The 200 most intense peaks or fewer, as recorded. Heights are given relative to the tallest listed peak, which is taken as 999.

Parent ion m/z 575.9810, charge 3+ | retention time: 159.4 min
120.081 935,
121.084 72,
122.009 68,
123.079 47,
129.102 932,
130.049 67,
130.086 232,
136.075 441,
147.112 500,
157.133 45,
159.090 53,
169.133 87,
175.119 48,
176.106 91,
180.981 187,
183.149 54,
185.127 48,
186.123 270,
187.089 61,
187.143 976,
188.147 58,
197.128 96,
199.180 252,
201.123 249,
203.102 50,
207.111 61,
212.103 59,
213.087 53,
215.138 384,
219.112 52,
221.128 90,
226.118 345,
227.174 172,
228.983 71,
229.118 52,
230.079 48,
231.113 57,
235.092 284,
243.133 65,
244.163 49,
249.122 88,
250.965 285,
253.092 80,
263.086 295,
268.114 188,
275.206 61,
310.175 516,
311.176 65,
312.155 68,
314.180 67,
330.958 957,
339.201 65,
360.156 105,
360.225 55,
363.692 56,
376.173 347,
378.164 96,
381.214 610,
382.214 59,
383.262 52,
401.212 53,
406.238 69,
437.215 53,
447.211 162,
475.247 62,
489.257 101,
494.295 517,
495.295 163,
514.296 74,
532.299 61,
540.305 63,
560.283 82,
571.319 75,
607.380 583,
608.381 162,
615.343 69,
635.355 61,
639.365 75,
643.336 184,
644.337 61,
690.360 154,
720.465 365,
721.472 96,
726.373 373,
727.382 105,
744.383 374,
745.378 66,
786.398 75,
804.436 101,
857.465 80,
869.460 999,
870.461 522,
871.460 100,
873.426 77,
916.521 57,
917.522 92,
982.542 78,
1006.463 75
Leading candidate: GKQSLETIC(+45.99)LLLAYK
Probability correct: 99%
Chemical formula: C77H132N18O22S2 | Precursor mass error: +0.4 ppm | Bonds covered: 13 of 14 | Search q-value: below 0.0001 | Protein match: Serine/threonine-protein phosphatase PP1-2 (GLC7, P32598) | Observed mass: 1724.921 Da
Fragment matches: 129.10 y1-H2O, 130.09 y1-NH3, 136.08 Imm-Y, 147.11 y1, 186.12 b2, 310.18 y2, 311.18 y2 isotope, 314.18 b3, 363.69 b7-H2O 2+, 376.17 internal IC(+45.99)L, 381.21 y3, 382.21 y3 isotope, 401.21 b4, 489.26 internal IC(+45.99)LL, 494.30 y4, 495.30 y4 isotope, 514.30 b5, 560.28 b10 2+, 607.38 y5, 608.38 y5 isotope, 615.34 a6, 643.34 b6, 644.34 b6 isotope, 720.47 y6, 721.47 y6 isotope, 726.37 b7-H2O, 727.38 b7-H2O isotope, 744.38 b7, 857.47 b8, 869.46 y7, 870.46 y7 isotope, 871.46 y7 2nd isotope, 982.54 y8, 1006.46 b9

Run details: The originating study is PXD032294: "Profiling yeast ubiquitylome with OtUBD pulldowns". This one is from Saccharomyces cerevisiae. Sample details: material: whole cell lysate, affinity pulldown eluate; medium: YPD; time: mid-exponential phase. The digestion used trypsin. Instrument for these spectra: Q Exactive.